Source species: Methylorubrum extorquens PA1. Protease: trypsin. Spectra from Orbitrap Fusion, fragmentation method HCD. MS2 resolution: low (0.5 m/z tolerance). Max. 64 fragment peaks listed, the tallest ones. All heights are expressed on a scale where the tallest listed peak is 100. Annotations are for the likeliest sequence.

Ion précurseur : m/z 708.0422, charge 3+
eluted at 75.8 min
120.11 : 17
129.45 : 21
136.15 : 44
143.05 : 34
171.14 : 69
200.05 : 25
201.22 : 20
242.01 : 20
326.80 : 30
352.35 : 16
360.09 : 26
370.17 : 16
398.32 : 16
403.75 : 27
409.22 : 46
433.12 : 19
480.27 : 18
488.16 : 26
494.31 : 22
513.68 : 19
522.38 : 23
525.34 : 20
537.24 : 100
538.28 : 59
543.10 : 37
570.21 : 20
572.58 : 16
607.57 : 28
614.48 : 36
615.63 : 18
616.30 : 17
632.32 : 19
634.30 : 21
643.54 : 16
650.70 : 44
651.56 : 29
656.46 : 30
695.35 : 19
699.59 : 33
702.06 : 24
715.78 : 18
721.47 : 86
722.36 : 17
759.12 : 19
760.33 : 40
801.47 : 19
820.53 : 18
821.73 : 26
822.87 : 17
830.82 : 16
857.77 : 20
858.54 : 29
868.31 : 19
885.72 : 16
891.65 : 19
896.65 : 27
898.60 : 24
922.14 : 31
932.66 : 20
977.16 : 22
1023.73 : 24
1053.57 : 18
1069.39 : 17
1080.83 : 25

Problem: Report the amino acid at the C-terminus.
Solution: It is arginine (R).

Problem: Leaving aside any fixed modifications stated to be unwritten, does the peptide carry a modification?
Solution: Nope.

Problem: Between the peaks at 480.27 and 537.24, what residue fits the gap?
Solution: The peaks are 56.97 apart, matching glycine (G) with residue mass 57.02.

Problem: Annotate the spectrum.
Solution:
409.22 → y3 +PHR
480.27 → y4 +A
537.24 → y5 +G
650.70 → y6 +L
721.47 → y7 +A
820.53 → y8 +V
891.65 → y9 +A
695.35 → y13^2
171.14 → b2 +VA
242.01 → b3 +A
370.17 → b4 +Q
570.21 → b6 +TV
896.65 → b8 +YY
616.30 → b11^2 +FTS
857.77 → b17^2
632.32 → y6-H2O
607.57 → b11-H2O^2
143.05 → a2
120.11 → imm F
136.15 → imm Y
722.36 → y7 iso1

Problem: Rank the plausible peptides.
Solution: VAAQTVYYFTSAVALGAPHR
Confidence: 0.99

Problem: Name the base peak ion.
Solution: That peak, m/z 537.24, is y5: the last 5 residues (GAPHR), charge 1+.